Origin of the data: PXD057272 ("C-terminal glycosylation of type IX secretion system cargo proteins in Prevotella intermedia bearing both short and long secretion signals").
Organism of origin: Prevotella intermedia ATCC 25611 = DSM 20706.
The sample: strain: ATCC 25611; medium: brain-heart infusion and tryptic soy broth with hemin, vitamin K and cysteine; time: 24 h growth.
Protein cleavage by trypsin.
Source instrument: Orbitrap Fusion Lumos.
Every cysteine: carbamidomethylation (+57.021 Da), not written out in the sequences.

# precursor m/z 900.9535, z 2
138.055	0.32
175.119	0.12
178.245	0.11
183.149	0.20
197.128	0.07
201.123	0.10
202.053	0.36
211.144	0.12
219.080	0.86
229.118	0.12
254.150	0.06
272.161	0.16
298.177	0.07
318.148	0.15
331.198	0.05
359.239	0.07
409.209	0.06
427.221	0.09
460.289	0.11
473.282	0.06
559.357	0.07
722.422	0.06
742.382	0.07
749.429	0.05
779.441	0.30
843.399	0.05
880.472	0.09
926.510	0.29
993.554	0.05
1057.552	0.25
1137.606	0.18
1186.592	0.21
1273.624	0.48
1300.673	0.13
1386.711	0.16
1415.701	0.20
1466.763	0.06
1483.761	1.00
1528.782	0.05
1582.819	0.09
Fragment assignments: {"175.119": "y1", "183.149": "int. PL-CO", "197.128": "int. VP", "201.123": "int. LS", "211.144": "int. PL", "219.080": "b2", "254.150": "b3-CH4SO", "298.177": "int. PLS", "318.148": "b3", "359.239": "y3", "427.221": "int. PLSE", "460.289": "y4", "559.357": "y5", "722.422": "y6", "742.382": "y13^2+", "779.441": "y7", "926.510": "y8", "1057.552": "y9", "1186.592": "y10", "1273.624": "y11", "1386.711": "y12", "1483.761": "y13", "1582.819": "y14"}
What it could be:
  AM[Oxidation]VPLSEMFGYVTALR, 0.99
Formula: C81H129N19O23S2; Calculated mass: 1799.8950 Da; Explained intensity: 70%; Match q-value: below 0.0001; Protein match: Elongation factor G (fusA, A0A0S3UJJ2); Taxon: Prevotella intermedia; Order not fixed by the main ion series: A1-M2, A14-L15
Likely also present: TGIIDYGSLMYLGLQR/2 at m/z 900.47, with b3 272.161, y4 473.282, y6 749.429, y7 880.472, y8 993.554, y10 1137.606, y11 1300.673, y12 1415.701, y13 1528.782